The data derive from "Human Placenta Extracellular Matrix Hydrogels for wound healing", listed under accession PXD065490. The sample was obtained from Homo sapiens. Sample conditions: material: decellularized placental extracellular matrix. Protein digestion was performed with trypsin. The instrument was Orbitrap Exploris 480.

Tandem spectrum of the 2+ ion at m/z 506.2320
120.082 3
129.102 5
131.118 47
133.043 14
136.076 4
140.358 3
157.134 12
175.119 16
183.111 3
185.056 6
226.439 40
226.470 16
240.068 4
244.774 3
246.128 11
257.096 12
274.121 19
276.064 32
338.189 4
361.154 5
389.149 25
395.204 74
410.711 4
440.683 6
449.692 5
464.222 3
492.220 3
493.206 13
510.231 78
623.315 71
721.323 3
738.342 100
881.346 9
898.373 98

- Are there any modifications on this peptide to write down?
  Yes, list carbamidomethylation on C2.

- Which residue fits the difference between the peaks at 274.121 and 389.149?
  Observed 115.028, residue mass 115.027, matched to aspartate (D).

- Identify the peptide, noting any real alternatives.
  1. IC(+57.02)DIDGYR | 0.99

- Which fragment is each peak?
  immonium C(cam) 133.043, immonium Y 136.076, y(1) 175.119, a(2) 246.128, b(2) 274.121, internal C(+57.02)D 276.064, a(3) 361.154, b(3) 389.149, y(3) 395.204, y(7)-H2O++ 440.683, y(7)++ 449.692, y(4)-H2O 492.220, y(4)-NH3 493.206, y(4) 510.231, y(5) 623.315, y(6)-NH3 721.323, y(6) 738.342, y(7)-NH3 881.346, y(7) 898.373

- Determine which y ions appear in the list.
  y1, y3, y4, y5, y6 and y7.

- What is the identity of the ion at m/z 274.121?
  For m/z 274.121, the assignment is b(2): the first 2 residues (IC), charge 1+.

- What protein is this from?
  Collagen alpha-1(IV) chain (COL4A1, P02462), residues 469 to 476.